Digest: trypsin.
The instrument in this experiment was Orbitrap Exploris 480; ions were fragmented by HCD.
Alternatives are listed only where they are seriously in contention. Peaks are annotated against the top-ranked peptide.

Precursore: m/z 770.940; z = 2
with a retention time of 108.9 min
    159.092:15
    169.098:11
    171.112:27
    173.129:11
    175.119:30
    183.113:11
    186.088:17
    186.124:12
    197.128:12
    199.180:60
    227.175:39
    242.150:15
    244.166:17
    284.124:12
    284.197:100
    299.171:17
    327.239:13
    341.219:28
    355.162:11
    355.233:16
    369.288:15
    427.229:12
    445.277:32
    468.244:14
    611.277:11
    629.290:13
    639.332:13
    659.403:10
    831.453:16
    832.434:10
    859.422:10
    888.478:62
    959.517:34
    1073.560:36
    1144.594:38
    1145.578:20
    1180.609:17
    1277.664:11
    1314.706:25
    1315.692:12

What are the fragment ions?
171.11: int(LG); 186.09: int(AN); 199.18: a2; 227.18: b2; 242.15: int(GLA); 284.20: b3; 299.17: int(LAN); 355.23: int(LGLA); 445.28: y4; 659.40: y6; 831.45: y8; 888.48: y9; 959.52: y10; 1073.56: y11; 1144.59: y12; 1314.71: y14

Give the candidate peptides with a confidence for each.
ILGLANAGGDTINAIK
Conf.: confident

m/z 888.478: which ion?
The peak at m/z 888.478 comes from y9, that is, the last 9 residues (GGDTINAIK), charge 1+.

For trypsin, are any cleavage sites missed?
None present.

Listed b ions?
b2 and b3.